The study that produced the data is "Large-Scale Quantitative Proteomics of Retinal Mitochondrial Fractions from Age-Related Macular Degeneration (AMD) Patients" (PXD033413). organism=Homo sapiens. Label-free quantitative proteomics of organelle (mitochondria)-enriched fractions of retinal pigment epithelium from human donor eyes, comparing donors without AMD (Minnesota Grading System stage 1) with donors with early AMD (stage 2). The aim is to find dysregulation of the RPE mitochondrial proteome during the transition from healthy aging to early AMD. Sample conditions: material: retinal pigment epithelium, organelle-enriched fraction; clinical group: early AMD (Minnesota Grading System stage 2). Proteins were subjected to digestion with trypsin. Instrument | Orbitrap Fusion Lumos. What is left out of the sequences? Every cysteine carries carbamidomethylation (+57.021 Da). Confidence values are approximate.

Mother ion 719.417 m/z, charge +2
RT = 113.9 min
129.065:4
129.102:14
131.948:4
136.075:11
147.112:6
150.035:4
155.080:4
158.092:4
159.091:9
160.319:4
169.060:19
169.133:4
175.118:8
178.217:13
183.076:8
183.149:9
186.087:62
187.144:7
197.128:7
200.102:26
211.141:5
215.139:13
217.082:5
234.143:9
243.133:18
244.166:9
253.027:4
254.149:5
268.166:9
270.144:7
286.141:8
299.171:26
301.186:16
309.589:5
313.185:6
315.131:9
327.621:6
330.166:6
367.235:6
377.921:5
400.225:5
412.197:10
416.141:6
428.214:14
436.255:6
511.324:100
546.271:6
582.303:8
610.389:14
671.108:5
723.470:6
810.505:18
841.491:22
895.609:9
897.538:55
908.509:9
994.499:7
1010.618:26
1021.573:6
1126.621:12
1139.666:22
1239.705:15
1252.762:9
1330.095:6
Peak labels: 129.102 = y1-H2O, 147.112 = y1, 155.080 = int. GP, 158.092 = a2, 169.060 = b2-NH3, 169.133 = int. VP-CO, 186.087 = b2, 197.128 = int. VP, 215.139 = int. LE-CO, 243.133 = int. LE, 244.166 = y2, 268.166 = int. PLG, 299.171 = b3, 301.186 = y3, 330.166 = int. EIS, 367.235 = int. VPLG, 428.214 = b4, 511.324 = y5, 610.389 = y6, 723.470 = y7, 810.505 = y8, 897.538 = y9, 1010.618 = y10, 1139.666 = y11, 1252.762 = y12
Match: GQLEISSLVPLGPK - 0.99
Modifications: none; Explained intensity: 61%; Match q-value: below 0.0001; Source protein: Rho guanine nucleotide exchange factor 10-like protein (ARHGEF10L, Q9HCE6); Location: 583-596; Protein's organism: Homo sapiens; Neutral mass: 1436.819 Da
Probable co-eluting peptide: AQLGDLPWQVAIK, 2+, precursor 719.90. Ions: 200.102 = b2, 313.185 = b3, 841.491 = y7, 1126.621 = y10, 1239.705 = y11